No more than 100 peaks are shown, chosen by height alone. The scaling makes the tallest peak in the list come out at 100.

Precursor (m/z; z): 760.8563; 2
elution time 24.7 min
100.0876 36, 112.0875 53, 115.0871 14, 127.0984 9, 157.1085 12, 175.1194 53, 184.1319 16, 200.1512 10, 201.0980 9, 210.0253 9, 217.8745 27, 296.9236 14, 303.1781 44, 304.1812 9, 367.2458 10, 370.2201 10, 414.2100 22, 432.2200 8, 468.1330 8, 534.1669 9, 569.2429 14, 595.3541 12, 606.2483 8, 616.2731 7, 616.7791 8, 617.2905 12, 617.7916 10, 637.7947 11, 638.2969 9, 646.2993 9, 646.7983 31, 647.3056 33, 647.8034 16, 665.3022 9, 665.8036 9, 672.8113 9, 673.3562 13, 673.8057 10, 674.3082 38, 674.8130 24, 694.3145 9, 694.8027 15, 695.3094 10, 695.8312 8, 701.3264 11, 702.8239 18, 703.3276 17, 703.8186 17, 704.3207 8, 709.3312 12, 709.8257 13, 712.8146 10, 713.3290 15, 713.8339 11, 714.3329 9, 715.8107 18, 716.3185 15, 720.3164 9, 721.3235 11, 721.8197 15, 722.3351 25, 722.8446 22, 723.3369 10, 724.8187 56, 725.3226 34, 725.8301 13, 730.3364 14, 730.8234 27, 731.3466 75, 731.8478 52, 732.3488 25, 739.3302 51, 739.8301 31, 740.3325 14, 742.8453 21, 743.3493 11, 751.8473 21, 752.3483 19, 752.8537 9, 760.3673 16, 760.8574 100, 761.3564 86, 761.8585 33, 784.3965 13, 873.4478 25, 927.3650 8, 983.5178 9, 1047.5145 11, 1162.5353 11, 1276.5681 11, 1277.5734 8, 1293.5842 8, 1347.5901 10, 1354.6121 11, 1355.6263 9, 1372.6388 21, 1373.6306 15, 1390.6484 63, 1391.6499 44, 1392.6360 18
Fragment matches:
175.1194,y1
303.1781,y3
432.2200,y4
673.3562,y6
646.7983,y11++
595.3541,b5
673.8057,b12++
157.1085,y1-H2O
414.2100,y4-H2O
637.7947,y11-H2O++
751.8473,p-H2O++
760.8574,p++
112.0875,imm. R-NH3
304.1812,y3 isotope
638.2969,y11-H2O++ isotope
647.3056,y11++ isotope
647.8034,y11++ 2nd isotope
752.3483,p-H2O++ isotope
752.8537,p-H2O++ 2nd isotope
761.3564,p++ isotope
761.8585,p++ 2nd isotope
Peptide call: VEPLRAELQEGAR with an iron(III) ion in place of three protons (+52.911 Da) (unlocalised) (90%)
From protein: Apolipoprotein A-I (APOA1, P02647); Location: 143-155; Species: Homo sapiens; Observed mass: 1519.698 Da

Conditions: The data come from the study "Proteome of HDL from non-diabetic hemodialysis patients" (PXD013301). The sample derives from Homo sapiens. Experimental condition: material: HDL from plasma; clinical group: healthy control (potential kidney donor). Cleavage enzyme: trypsin. The instrument used was Q Exactive.